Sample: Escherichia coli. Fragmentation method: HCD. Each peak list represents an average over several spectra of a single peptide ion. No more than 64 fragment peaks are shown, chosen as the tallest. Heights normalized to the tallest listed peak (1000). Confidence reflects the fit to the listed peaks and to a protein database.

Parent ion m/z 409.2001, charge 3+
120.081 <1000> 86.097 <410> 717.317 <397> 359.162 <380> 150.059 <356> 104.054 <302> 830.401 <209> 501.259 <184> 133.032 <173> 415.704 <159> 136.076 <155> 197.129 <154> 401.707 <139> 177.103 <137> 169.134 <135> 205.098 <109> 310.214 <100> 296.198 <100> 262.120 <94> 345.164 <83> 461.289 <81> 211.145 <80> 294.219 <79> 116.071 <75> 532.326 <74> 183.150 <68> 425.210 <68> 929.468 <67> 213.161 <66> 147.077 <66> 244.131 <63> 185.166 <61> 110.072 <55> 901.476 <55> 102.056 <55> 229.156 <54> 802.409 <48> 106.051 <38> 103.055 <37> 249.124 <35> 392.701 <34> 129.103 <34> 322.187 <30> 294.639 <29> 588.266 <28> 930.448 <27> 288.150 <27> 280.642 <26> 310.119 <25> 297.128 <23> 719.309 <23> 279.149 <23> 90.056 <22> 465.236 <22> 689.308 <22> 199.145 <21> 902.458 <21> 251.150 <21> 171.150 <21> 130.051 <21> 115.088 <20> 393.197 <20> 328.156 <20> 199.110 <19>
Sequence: MRHYEIVFM
Assignment confidence: 99%
Modified residues: none
Elemental formula: C56H84N14O13S2
Theoretical neutral mass: 1224.5784 Da
Intensity explained: 60%
Bonds covered: 7 of 8
Protein: Small ribosomal subunit protein bS6 (rpsF, P02358)
Position in protein: 1-9
Taxon: Escherichia coli
Order not shown by the fragments: M1-R2
Peak assignments:
y1: 150.06
y2: 297.13
b2: 288.15
b3: 425.21
b4 2+: 294.64
b5: 717.32
b5 2+: 359.16
b6: 830.40
b6 2+: 415.70
b7: 929.47
b7 2+: 465.24
a6: 802.41
a7: 901.48
internal-IV-CO: 185.17
internal-IV: 213.16
immonium L/I: 86.10
immonium E: 102.06
immonium M: 104.05
immonium H: 110.07
immonium F: 120.08
immonium Y: 136.08